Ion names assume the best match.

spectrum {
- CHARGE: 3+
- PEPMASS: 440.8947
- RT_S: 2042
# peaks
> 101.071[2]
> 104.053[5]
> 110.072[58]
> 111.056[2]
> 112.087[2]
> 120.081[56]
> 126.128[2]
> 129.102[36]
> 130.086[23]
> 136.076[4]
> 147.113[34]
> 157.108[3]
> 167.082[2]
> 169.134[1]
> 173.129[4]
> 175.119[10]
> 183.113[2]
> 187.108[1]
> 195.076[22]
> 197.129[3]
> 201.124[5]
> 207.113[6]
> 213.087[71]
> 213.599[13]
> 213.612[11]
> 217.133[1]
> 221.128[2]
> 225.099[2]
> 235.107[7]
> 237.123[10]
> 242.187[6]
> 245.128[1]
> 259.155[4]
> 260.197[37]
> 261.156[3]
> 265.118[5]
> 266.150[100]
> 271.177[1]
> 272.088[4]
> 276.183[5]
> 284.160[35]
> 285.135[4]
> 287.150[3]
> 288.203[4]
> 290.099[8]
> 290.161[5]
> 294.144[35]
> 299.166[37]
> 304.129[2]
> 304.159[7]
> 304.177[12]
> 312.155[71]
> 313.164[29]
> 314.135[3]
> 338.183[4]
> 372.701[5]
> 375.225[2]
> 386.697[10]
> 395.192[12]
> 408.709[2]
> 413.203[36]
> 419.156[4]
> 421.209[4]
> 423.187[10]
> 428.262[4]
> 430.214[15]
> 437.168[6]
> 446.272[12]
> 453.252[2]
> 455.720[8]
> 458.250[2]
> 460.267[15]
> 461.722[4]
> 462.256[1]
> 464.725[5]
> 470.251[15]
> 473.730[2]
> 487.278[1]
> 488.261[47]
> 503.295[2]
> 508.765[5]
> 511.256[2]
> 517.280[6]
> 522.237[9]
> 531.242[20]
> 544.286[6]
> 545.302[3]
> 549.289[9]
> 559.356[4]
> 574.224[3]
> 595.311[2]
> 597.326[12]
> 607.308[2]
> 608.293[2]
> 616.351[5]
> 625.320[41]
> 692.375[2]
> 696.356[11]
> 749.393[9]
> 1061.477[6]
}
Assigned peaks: 147.113: y(1) | 260.197: y(2) | 375.225: y(3) | 462.256: y(4) | 549.289: y(5) | 696.356: y(6) | 304.177: b(2) | 488.261: b(4) | 625.320: b(5) | 313.164: b(5)^2 | 386.697: b(6)^2 | 430.214: b(7)^2 | 473.730: b(8)^2 | 1061.477: b(9) | 531.242: b(9)^2 | 129.102: y(1)-H2O | 130.086: y(1)-NH3 | 242.187: y(2)-H2O | 287.150: b(2)-NH3 | 470.251: b(4)-H2O | 607.308: b(5)-H2O | 608.293: b(5)-NH3 | 304.159: b(5)-H2O^2 | 421.209: b(7)-H2O^2 | 464.725: b(8)-H2O^2 | 522.237: b(9)-H2O^2 | 276.183: a(2) | 460.267: a(4) | 597.326: a(5) | 272.088: int SSD-H2O | 290.099: int SSD | 437.168: int FSSD | 110.072: immonium H | 112.087: immonium R-NH3 | 120.081: immonium F
Match: RFPSHFSSDLK
Confidence: 99%
Formula: C60H89N17O17
Mass error: +0.0 ppm
Intensity explained: 46%
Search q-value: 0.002
Peptide ends: one end was not made by the enzyme

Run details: The sample: material: SDS-PAGE gel band of immunoprecipitate; treatment: immunoprecipitation with monoclonal antibody; extract: antibody pull-down, in-gel digest. Digestion: trypsin. Precursor fragmentation: HCD.